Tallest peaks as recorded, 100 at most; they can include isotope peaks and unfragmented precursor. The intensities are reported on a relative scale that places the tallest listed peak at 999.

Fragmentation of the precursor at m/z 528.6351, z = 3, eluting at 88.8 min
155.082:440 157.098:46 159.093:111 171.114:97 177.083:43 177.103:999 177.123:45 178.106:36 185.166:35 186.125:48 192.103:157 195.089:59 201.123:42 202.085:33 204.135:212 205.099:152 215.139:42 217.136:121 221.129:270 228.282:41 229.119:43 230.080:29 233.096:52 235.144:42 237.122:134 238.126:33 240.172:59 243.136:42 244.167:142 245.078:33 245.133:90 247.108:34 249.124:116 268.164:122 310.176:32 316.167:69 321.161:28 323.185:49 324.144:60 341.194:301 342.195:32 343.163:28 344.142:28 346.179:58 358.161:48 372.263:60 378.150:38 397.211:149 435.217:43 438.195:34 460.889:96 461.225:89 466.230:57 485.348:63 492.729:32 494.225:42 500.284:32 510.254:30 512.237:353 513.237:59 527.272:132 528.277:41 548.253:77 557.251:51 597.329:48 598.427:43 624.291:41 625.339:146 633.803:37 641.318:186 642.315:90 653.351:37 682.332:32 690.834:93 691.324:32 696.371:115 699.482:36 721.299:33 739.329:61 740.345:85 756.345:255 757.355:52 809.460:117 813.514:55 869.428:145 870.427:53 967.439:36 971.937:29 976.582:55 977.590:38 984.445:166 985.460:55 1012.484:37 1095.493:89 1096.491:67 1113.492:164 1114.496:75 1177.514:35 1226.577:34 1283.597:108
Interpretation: YTMLVYNTLLKPK
How sure: high, 90%
Next best: nothing close
Theoretical neutral mass: 1582.8793 Da | Backbone bonds with an ion: 7 of 12 | Protein match: Glucose-methanol-choline oxidoreductase N-terminal domain-containing protein (101741674, A0A8R2R0S0) | Protein positions: 453-465 | Protein's organism: Bombyx mori | Measured neutral mass: 1582.883 Da | Order not shown by the fragments: Y1-V5, P12-K13
Ions assigned: 244.167 [y(2) +PK]; 372.263 [y(3) +K]; 485.348 [y(4) +L]; 598.427 [y(5) +L]; 699.482 [y(6) +T]; 813.514 [y(7) +N]; 976.582 [y(8) +Y]; 247.108 [b(2)-H2O]; 378.150 [b(3)-H2O]; 237.122 [a(2)]; 238.126 [a(2) isotope]; 977.590 [y(8) isotope]

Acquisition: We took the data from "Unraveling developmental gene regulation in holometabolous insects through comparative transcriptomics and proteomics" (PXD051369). In terms of species, the sample is from Bombyx mori. The sample: material: whole animal; time: pupa, day 3 post-pupation; stage: pupa. Proteins were subjected to digestion with trypsin. Fragmentation was carried out by HCD, with Orbitrap Exploris 480 as the instrument.